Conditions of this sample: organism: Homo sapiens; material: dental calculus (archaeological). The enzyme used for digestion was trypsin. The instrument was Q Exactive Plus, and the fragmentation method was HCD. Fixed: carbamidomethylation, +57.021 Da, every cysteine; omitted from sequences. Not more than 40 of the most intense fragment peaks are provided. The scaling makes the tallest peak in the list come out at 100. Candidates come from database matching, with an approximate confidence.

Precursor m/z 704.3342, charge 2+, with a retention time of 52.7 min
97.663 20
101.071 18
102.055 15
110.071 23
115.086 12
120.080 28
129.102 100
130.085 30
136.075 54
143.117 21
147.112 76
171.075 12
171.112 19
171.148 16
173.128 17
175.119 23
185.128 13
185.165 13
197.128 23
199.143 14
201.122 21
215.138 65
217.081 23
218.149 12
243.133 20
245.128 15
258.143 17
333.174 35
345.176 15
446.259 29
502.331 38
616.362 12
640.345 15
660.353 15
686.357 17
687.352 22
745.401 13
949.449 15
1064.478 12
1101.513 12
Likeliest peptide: ELTDGM(ox)Q(deam)AVIGEK - 99%
Modifications: oxidation on M6 and deamidation on Q7 | Monoisotopic mass: 1406.6599 Da | Error: -4.3 ppm | Intensity explained: 45% | Residues whose order the peaks leave open: E1-L2, G5-M6, A8-V9, G11-E12
Fragment ions:
m/z 147.112: y1 +K
m/z 333.174: y3 +GE
m/z 446.259: y4 +I
m/z 616.362: y6 +AV
m/z 745.401: y7 +Q(deam)
m/z 949.449: y9 +GM(ox)
m/z 1064.478: y10 +D
m/z 243.133: b2 +EL
m/z 129.102: y1-H2O
m/z 130.085: y1-NH3
m/z 258.143: y2-H2O
m/z 102.055: a1
m/z 215.138: a2